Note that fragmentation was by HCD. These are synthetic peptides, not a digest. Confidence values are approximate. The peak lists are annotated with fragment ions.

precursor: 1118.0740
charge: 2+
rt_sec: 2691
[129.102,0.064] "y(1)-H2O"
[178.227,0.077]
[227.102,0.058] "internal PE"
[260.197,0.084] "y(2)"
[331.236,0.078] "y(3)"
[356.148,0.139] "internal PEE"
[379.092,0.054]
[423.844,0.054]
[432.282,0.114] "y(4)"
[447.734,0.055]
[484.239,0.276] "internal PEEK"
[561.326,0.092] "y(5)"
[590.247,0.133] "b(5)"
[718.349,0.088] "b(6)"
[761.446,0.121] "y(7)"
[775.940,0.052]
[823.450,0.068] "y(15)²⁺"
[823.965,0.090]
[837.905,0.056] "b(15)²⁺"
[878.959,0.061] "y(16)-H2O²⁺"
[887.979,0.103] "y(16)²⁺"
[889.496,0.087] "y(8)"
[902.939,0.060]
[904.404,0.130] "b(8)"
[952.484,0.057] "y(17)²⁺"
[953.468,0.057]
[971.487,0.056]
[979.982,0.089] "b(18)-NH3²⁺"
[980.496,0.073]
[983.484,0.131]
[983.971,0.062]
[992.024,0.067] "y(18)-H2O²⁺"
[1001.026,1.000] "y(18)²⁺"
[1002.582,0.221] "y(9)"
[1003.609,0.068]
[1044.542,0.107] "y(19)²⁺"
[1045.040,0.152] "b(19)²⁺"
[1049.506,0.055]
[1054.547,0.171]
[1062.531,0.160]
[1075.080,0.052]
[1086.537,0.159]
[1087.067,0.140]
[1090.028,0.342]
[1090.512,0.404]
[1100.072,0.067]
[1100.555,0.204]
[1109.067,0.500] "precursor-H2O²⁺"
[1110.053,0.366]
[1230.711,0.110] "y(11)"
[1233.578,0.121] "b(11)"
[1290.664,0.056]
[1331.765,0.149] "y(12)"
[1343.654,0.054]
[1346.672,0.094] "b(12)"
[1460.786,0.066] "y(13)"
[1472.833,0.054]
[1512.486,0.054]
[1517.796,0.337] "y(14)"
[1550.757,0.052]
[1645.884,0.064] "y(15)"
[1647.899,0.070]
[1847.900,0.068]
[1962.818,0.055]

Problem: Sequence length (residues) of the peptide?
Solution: Peptide length = 20 residues.

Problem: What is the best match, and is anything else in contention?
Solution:
* FSPEEKGETLDIQSLETAIK (prob. 99%)

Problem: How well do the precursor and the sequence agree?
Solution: Theoretical m/z = 1118.0732, thus error = +0.7 ppm.

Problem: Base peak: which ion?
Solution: m/z 1001.026 corresponds to y(18)²⁺, i.e. the last 18 residues (PEEKGETLDIQSLETAIK), charge 2+.

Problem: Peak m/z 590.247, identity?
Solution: m/z 590.247: b(5), the first 5 residues (FSPEE), charge 1+.